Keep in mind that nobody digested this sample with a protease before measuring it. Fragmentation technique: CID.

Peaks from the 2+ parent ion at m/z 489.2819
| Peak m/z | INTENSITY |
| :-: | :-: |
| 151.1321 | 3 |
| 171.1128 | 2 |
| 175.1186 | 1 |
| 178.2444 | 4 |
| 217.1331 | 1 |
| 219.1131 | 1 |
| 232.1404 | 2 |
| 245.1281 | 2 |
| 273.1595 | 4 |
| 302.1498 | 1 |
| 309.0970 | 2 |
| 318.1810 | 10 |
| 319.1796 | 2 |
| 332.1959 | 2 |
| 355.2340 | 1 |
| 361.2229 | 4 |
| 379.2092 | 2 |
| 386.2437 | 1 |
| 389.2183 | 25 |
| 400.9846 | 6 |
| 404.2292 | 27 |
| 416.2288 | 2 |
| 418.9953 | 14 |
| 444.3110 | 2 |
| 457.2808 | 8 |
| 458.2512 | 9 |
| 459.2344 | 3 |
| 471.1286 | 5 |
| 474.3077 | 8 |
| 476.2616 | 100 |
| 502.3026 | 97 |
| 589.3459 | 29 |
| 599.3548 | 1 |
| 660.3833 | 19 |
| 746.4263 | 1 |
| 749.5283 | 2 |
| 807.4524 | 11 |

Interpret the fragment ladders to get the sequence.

The precursor at m/z 489.2819, charge 2+, has a neutral mass of 976.549 Da.

From the C-terminus, the y series, with water plus one proton (19.018) as its origin:
y1 175.1186: +156.1008 = R
y2 232.1404: +57.0218 = G
y3 379.2092: +147.0688 = F
y4 476.2616: +97.0524 = P
y5 589.3459: +113.0843 = L/I
y6 660.3833: +71.0374 = A
y7 807.4524: +147.0691 = F
From the last y ion to the whole peptide (MH+): 170.10 = a gap consistent with A + V, or G + L/I

Stepping through the b ions from the N-terminus, beginning from a proton (1.007):
b2 171.1128: +170.1055 = a gap consistent with A + V, or G + L/I
b3 318.1810: +147.0682 = F
b4 389.2183: +71.0373 = A
b5 502.3026: +113.0843 = L/I
b6 599.3548: +97.0522 = P
b7 746.4263: +147.0715 = F
The last b ion falls 213.12 short of MH+ minus water, which corresponds to a gap consistent with G + R, or N + V

These singly charged ions give only part of the sequence: [170.1055]FALPFGR. L is written for L/I.

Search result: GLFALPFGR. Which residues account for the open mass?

Gap 170.1055 -> GL (170.106)
Total: 976.549 Da calculated, 976.549 Da from the precursor.

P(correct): 0.99
Fragment annotation: y1+ = 175.1186 | y2+ = 232.1404 | y3+ = 379.2092 | y4+ = 476.2616 | y5+ = 589.3459 | y6+ = 660.3833 | y7+ = 807.4524 | y7++ = 404.2292 | b2+ = 171.1128 | b3+ = 318.1810 | b4+ = 389.2183 | b5+ = 502.3026 | b6+ = 599.3548 | b7+ = 746.4263 | y4-H2O+ = 458.2512 | y4-NH3+ = 459.2344 | a4+ = 361.2229 | a5+ = 474.3077 | int(PF-CO) = 217.1331 | int(FA) = 219.1131 | int(PF) = 245.1281 | int(PFG) = 302.1498 | int(LFA) = 332.1959